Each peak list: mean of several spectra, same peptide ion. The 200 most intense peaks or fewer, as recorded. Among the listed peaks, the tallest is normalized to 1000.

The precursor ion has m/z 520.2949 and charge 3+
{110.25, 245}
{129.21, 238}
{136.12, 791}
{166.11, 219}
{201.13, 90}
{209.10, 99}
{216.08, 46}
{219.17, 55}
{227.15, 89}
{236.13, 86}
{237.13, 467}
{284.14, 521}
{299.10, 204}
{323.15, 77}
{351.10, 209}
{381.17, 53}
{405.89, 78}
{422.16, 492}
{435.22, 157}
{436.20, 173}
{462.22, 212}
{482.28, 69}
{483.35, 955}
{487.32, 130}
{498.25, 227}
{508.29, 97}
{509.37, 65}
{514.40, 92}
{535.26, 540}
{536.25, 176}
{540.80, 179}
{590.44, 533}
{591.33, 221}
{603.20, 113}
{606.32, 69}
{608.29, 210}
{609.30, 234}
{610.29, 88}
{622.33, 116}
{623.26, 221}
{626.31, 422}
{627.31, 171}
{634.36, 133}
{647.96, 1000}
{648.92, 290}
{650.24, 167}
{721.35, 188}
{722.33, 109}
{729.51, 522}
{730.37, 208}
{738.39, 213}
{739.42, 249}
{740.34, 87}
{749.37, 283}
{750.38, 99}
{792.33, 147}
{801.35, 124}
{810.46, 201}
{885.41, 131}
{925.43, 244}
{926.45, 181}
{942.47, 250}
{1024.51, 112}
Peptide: VHNAIVDALQTLHK 99%
Theoretical neutral mass: 1557.8627 Da; Matched intensity: 40%; Backbone bonds with an ion: 10 of 13; Order taken from the database: V1-H2, T11-L12, H13-K14
Peak annotations: [(284.14, "y2"), (498.25, "y4"), (626.31, "y5"), (739.42, "y6"), (810.46, "y7"), (405.89, "y7(2+)"), (925.43, "y8"), (1024.51, "y9"), (237.13, "b2"), (351.10, "b3"), (422.16, "b4"), (535.26, "b5"), (634.36, "b6"), (749.37, "b7"), (608.29, "y5-H2O"), (609.30, "y5-NH3"), (219.17, "b2-H2O"), (209.10, "a2"), (323.15, "a3"), (606.32, "a6"), (514.40, "precursor-H2O(3+)"), (536.25, "b5+i"), (610.29, "y5-NH3+i"), (627.31, "y5+i"), (740.34, "y6+i"), (750.38, "b7+i"), (926.45, "y8+i")]

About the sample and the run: Species: Zea mays. Ion dissociation was performed by HCD. Expect fragment mass errors of up to 0.5 m/z.